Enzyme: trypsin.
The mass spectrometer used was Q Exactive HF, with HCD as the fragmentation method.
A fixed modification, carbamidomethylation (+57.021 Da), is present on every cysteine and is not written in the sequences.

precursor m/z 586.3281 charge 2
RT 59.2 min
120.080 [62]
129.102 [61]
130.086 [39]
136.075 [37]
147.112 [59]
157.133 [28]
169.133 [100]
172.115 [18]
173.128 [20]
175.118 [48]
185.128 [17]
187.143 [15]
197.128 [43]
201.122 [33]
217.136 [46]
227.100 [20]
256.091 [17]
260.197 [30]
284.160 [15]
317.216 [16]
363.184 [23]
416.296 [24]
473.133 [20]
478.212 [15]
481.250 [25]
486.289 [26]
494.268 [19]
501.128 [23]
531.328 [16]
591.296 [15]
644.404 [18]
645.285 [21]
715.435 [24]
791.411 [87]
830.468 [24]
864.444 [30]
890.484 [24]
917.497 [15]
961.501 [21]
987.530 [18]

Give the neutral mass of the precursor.
1170.642 Da, calculated as (m/z − 1.00728) × 2.

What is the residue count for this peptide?
Peptide length = 11 residues.

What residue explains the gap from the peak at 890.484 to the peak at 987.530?
Measured gap 97.046 versus residue mass 97.053: a match to proline (P).

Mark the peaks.
147.112 y1 +K | 363.184 y3 +TD | 478.212 y4 +D | 591.296 y5 +L | 791.411 y7 +SL | 890.484 y8 +V | 987.530 y9 +P | 494.268 y9^2 | 185.128 b2 +LA | 129.102 y1-H2O | 130.086 y1-NH3 | 157.133 a2 | 284.160 int. PVS

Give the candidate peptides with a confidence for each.
LAPVSLLDTDK
ID confidence: confident